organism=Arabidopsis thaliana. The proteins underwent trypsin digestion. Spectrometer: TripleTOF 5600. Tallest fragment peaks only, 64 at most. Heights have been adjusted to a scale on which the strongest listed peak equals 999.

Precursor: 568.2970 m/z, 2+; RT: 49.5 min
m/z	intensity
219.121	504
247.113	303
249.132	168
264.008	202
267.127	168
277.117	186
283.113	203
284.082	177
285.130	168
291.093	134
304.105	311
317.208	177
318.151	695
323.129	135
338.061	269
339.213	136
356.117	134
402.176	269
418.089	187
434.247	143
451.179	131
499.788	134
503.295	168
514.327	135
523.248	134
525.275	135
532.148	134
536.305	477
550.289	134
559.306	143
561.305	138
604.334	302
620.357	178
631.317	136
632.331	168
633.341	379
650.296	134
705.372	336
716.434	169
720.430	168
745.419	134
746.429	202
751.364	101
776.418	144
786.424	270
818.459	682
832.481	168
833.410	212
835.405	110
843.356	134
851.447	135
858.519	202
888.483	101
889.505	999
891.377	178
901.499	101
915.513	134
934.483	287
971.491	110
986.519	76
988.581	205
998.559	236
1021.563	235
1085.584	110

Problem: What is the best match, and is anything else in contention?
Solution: M(+15.99)VALTTNLEK [very likely, 90%]

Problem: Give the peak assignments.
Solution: a2 = 219.12; b2 = 247.11; b3 = 318.15; precursor-H2O 2+ = 559.31; y5 = 604.33; y7 = 818.46; y8 = 889.51; b9-H2O = 971.49; y9 = 988.58

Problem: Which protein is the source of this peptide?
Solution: Acetolactate synthase small subunit 2, chloroplastic (AHASS2, Q9FFF4), residues 203 to 212; number of other genes with the same peptide: 2.

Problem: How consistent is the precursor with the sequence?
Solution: Computed m/z 568.3050, giving -14.1 ppm error.

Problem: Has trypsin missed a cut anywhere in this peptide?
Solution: There are none.

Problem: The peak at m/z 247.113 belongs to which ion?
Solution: At m/z 247.113 the ion is b2, which denotes the first 2 residues (MV), charge 1+.